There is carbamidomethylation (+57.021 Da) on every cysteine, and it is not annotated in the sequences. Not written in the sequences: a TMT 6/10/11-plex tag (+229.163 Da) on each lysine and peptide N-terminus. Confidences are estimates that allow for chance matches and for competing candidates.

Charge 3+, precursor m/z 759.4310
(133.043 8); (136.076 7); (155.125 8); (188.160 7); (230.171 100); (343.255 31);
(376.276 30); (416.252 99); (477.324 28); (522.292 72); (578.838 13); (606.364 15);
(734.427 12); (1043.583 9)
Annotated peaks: y1 at 376.276 | y2 at 477.324 | y3 at 606.364 | y4 at 734.427 | b3(2+) at 416.252 | b5 at 1043.583 | b5(2+) at 522.292 | b6(2+) at 578.838 | C(cam) immonium at 133.043 | tag ion at 230.171
Likeliest peptide: KEDPDILCLQETK 0.90
Modified residues: only the fixed ones | Monoisotopic mass: 2275.2702 Da | Cleavages seen: 7 of 12 | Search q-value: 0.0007 | Organism: Danio rerio | Residues whose order the peaks leave open: K1-D3, P4-D5, L7-L9

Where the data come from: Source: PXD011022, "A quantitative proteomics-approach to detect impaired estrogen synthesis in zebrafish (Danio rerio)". Species: Danio rerio. Sample conditions: material: testis; time: 21 days exposure. Proteins were proteolysed with trypsin. Mass spectrometer used: Q Exactive.